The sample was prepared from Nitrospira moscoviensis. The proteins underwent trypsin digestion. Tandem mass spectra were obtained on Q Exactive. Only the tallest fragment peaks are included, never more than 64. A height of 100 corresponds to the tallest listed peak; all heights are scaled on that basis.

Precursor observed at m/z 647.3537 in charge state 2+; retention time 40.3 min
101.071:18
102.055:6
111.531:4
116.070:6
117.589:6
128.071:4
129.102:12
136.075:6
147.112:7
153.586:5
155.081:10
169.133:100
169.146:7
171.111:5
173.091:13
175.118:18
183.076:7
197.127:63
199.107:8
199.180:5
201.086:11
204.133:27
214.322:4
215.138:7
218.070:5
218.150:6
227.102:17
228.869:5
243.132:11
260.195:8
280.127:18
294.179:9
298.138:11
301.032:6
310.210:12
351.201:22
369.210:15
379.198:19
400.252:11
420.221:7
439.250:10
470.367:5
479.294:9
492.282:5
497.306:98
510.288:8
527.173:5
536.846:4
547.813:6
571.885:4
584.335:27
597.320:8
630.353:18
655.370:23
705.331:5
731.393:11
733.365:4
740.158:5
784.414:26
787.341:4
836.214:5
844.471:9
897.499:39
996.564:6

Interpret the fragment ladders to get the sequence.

With m/z 647.3537 and charge 2+, the precursor has a neutral mass of 1292.693 Da.

y ions read from the C-terminal end; the starting point is water plus a proton (19.018):
y1 147.112: +128.094 = K
y2 204.133: +57.021 = G
y4 400.252: +196.119 = possibly P + V
y5 497.306: +97.054 = P
y6 584.335: +87.029 = S
y7 655.370: +71.035 = A
y8 784.414: +129.044 = E
y9 897.499: +113.085 = L/I
y10 996.564: +99.065 = V
The whole peptide (MH+) lies 297.14 above the last y ion, matching a gap that this step does not resolve

b ions: N-terminus first, starting mass one proton (1.007):
b2 201.086: +200.079 = possibly A + E, or C + P
b3 298.138: +97.052 = P
b5 510.288: +212.150 = possibly L/I + V

Sequence with mass gaps: [200.079]PVLEASP[196.119]GK. L stands for leucine or isoleucine, which have the same mass.

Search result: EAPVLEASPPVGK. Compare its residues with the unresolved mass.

Gap 200.079 -> EA (200.080)
Gap 196.119 -> PV (196.121)
Peptide mass: 1292.698 Da (calculated).

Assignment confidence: very strong
Annotated peaks:
a1: 102.055
y1-H2O: 129.102
y1: 147.112
int PV-CO: 169.133
a2: 173.091
b2-H2O: 183.076
int PV: 197.127
b2: 201.086
y2: 204.133
int LE-CO: 215.138
int LE: 243.132
b3-H2O: 280.127
int PPV: 294.179
b3: 298.138
int PVL: 310.210
int PPVG: 351.201
b4-H2O: 379.198
y4: 400.252
int PVLE: 439.250
b5-H2O: 492.282
y5: 497.306
b5: 510.288
y6: 584.335
int PVLEAS: 597.320
y7: 655.370
y8: 784.414
y9: 897.499
y10: 996.564